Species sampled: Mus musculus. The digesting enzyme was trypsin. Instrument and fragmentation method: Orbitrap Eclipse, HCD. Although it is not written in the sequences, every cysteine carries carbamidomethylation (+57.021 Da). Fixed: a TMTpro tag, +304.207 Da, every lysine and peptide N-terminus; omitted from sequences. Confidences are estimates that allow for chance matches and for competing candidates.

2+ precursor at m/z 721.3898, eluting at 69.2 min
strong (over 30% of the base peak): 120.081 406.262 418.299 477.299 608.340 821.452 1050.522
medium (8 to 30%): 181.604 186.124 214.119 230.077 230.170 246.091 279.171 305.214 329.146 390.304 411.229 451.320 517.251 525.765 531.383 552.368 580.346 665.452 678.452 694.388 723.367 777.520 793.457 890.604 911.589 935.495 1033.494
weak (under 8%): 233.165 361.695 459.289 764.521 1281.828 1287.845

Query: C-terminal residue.
Residue: leucine or isoleucine (L/I).

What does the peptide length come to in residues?
10 residues in total.

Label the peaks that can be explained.
279.17 = y2 +FL, 406.26 = b1 +T, 477.30 = b2 +A, 608.34 = b3 +M, 821.45 = b5 +NV, 935.50 = b6 +N, 1050.52 = b7 +D, 459.29 = b2-18, 1033.49 = b7-17, 580.35 = a3, 793.46 = a5, 186.12 = NV-28 internal, 214.12 = NV internal, 230.08 = ND internal, 246.09 = MN internal, 329.15 = VND internal, 120.08 = imm(F), 305.21 = whole tag

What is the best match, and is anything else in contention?
TAMNVNDLFL - 99%

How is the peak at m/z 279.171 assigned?
m/z 279.171 corresponds to y2, i.e. the last 2 residues (FL), charge 1+.

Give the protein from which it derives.
Ras-related protein Rab-5B (Rab5b, P61021), residues 166 to 175.

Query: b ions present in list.
b1, b2, b3, b5, b6 and b7.

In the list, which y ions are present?
y2.